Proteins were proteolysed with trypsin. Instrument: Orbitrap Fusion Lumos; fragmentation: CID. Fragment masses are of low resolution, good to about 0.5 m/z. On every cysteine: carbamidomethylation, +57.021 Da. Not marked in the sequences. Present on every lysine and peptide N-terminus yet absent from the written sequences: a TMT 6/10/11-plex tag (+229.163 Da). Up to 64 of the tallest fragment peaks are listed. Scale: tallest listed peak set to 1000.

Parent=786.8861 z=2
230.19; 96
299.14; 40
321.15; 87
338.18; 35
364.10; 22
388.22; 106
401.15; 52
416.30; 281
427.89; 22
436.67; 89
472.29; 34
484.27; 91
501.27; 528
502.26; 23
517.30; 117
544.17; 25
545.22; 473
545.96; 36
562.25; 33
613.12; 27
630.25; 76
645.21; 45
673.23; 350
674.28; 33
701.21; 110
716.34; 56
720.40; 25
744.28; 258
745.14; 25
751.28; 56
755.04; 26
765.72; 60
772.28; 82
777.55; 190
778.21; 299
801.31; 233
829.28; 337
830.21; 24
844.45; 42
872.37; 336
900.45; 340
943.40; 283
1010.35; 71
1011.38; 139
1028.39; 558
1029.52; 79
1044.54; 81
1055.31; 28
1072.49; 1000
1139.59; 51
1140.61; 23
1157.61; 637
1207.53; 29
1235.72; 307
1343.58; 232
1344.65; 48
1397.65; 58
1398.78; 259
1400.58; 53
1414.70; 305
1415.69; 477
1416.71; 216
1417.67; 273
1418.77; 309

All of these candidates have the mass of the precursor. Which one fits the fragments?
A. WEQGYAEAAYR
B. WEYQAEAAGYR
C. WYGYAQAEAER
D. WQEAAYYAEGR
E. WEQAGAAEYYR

E. The b and y ion matches total 9 for A, 7 for B, 3 for C, 9 for D and 19 for E.

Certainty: firm, 99%
Marked peaks:
ion	m/z
y2-NH3	321.15
y2	338.18
a1	388.22
b1	416.30
y3	501.27
y3 13C	502.26
a2	517.30
b2	545.22
y4-NH3	613.12
y4	630.25
a3	645.21
b3	673.23
b3 13C	674.28
y5	701.21
a4	716.34
b4	744.28
b4 13C	745.14
y6	772.28
b5	801.31
y7	829.28
y7 13C	830.21
a6	844.45
b6	872.37
y8	900.45
b7	943.40
y9-H2O	1010.35
y9-NH3	1011.38
y9	1028.39
y9 13C	1029.52
a8	1044.54
b8	1072.49
y10-H2O	1139.59
y10-H2O 13C	1140.61
y10	1157.61
a9	1207.53
b9	1235.72
b10	1398.78